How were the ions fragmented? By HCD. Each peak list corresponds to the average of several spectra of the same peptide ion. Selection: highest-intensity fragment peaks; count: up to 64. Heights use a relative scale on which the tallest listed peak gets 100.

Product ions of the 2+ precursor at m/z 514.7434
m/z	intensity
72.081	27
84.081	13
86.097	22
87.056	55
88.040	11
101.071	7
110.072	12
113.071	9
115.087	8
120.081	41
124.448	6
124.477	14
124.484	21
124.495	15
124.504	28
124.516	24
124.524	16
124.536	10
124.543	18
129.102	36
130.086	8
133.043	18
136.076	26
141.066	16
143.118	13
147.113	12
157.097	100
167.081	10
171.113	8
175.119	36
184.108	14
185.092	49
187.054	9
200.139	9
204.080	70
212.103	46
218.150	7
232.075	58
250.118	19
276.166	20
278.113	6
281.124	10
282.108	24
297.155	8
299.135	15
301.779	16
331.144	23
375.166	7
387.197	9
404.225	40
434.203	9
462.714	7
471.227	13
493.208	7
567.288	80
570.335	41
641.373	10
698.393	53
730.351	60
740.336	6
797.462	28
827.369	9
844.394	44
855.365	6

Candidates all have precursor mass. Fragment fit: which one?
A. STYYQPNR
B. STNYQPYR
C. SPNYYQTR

Candidate C.

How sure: very high
Fragment ions: 175.119: y1 | 276.166: y2 | 404.225: y3 | 567.288: y4 | 730.351: y5 | 844.394: y6 | 471.227: y7++ | 185.092: b2 | 299.135: b3 | 387.197: y3-NH3 | 827.369: y6-NH3 | 462.714: y7-NH3++ | 167.081: b2-H2O | 281.124: b3-H2O | 282.108: b3-NH3 | 157.097: a2 | 375.166: internal PNY | 87.056: Imm-N | 101.071: Imm-Q | 136.076: Imm-Y